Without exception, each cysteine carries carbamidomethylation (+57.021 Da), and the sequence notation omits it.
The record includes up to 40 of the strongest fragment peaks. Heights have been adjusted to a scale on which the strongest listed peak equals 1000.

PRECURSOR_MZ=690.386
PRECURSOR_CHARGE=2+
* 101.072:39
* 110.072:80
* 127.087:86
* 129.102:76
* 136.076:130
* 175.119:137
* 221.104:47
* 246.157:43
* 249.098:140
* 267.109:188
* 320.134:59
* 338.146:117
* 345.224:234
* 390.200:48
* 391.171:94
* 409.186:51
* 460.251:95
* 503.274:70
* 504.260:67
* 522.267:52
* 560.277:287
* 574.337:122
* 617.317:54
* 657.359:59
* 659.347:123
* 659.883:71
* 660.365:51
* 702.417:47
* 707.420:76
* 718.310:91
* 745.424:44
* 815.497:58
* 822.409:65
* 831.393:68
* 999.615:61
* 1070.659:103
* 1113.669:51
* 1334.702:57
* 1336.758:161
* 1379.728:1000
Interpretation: EHAALLAK[Carbamyl]INEK - 90%
Molecular formula: C60H102N18O19
Theoretical neutral mass: 1378.7569 Da
From protein: ATP synthase subunit alpha (atpA, Q9HT18)
Protein positions: 479-490
Neutral mass: 1378.757 Da
Ion assignments: 110.072 imm H, 129.102 y1-H2O, 249.098 b2-H2O, 267.109 b2, 320.134 b3-H2O, 338.146 b3, 390.200 y3, 391.171 b4-H2O, 409.186 b4, 503.274 y4, 504.260 b5-H2O, 522.267 b5, 657.359 y5-NH3, 745.424 y6, 1113.669 y10

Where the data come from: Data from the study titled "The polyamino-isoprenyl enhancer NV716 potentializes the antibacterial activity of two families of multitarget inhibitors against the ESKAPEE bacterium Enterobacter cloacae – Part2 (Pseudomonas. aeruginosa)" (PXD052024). The biological source of the sample is Pseudomonas aeruginosa BWHPSA046. Conditions of this sample: strain: PAO1; material: total cell lysate; extract: streptavidin enrichment of desthiobiotin-clicked proteins. Protein digestion was performed with trypsin. Instrument: Q Exactive Plus. Fragment peaks have been charge-reduced to 1+ wherever their charge could be determined.